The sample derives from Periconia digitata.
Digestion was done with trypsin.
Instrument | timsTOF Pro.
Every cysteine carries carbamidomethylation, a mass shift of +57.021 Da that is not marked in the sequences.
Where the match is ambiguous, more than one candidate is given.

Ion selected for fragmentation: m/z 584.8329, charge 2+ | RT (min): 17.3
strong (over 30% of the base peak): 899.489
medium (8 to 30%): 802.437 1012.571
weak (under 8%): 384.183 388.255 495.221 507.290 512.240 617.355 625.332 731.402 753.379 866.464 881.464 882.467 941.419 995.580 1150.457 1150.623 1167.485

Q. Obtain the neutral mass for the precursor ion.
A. 1167.651 Da, the result of (m/z minus 1.00728) times 2.

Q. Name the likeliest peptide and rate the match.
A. GVLPANTQIQK 0.99

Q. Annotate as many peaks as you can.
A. 388.255 [y_3+], 617.355 [y_5+], 731.402 [y_6+], 802.437 [y_7+], 899.489 [y_8+], 1012.571 [y_9+], 882.467 [y_8-NH3+], 384.183 [internal PANT], 512.240 [internal PANTQ]